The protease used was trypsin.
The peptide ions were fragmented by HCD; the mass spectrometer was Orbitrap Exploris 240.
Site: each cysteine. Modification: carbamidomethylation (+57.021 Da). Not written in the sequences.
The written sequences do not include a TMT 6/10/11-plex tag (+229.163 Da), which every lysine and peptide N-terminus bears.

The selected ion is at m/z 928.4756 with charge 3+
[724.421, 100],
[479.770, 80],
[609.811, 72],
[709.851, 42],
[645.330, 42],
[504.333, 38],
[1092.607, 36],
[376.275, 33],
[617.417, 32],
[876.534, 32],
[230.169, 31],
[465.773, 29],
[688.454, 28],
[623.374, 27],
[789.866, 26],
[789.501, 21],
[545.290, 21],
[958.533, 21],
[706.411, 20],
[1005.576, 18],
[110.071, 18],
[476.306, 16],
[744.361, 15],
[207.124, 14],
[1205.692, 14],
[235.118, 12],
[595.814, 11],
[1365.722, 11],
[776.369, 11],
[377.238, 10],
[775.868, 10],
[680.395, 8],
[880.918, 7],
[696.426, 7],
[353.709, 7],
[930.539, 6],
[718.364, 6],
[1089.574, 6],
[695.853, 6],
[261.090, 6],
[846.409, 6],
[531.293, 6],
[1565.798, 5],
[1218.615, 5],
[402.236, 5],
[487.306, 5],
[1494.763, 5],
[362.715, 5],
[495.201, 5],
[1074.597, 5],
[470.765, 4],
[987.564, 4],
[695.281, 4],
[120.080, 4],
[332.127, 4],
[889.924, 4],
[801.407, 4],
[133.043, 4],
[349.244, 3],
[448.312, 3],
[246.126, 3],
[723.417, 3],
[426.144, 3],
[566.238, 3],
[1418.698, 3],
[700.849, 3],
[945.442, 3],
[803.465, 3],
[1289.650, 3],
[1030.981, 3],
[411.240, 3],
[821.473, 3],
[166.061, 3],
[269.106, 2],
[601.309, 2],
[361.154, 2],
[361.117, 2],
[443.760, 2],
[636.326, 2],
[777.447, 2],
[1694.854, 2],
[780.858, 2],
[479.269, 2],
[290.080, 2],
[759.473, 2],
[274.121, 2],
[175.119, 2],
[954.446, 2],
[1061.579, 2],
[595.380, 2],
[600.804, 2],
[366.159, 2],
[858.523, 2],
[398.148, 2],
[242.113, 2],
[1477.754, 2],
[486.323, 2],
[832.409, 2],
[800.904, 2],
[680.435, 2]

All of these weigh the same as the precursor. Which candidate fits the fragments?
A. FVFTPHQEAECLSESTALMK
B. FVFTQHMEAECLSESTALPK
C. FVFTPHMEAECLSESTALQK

C

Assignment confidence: 99%
Explained peaks: b4 = 724.421, b6^2 = 479.770, b8^2 = 609.811, b10^2 = 709.851, b9^2 = 645.330, y2 = 504.333, y8 = 1092.607, y1 = 376.275, y3 = 617.417, y6 = 876.534, intact tag = 230.169, y4 = 688.454, b3 = 623.374, b11^2 = 789.866, y5 = 789.501, b7^2 = 545.290, b6 = 958.533, b4-18 = 706.411, y7 = 1005.576, H immonium = 110.071, b2 = 476.306, int. PH-28 = 207.124, y9 = 1205.692, int. PH = 235.118, y10 = 1365.722, b1 = 377.238, b13-18^2 = 880.918, a4 = 696.426, a6 = 930.539, b7 = 1089.574, int. ME = 261.090, b12^2 = 846.409, y12 = 1565.798, b8 = 1218.615, y2-17 = 487.306, y11 = 1494.763, int. PHME = 495.201, y8-18 = 1074.597, b6-18^2 = 470.765, y7-18 = 987.564, int. PHMEAE = 695.281, F immonium = 120.080, int. MEA = 332.127, b13^2 = 889.924, C(cam) immonium = 133.043, a1 = 349.244, a2 = 448.312, int. CL-28 = 246.126, int. PHMEA = 566.238, b10 = 1418.698, b10-18^2 = 700.849, b14-18^2 = 945.442, b5-18 = 803.465, b9 = 1289.650, b5 = 821.473, int. HM = 269.106, b8-18^2 isotope = 601.309, int. CLS = 361.154, int. AEC = 361.117, b9-18^2 = 636.326, y13 = 1694.854, b11-18^2 = 780.858, int. EC = 290.080, int. CL = 274.121, b14^2 = 954.446, a7 = 1061.579, a3 = 595.380, b8-18^2 = 600.804, int. PHM = 366.159, y6-18 = 858.523, int. HME = 398.148, y2-18 = 486.323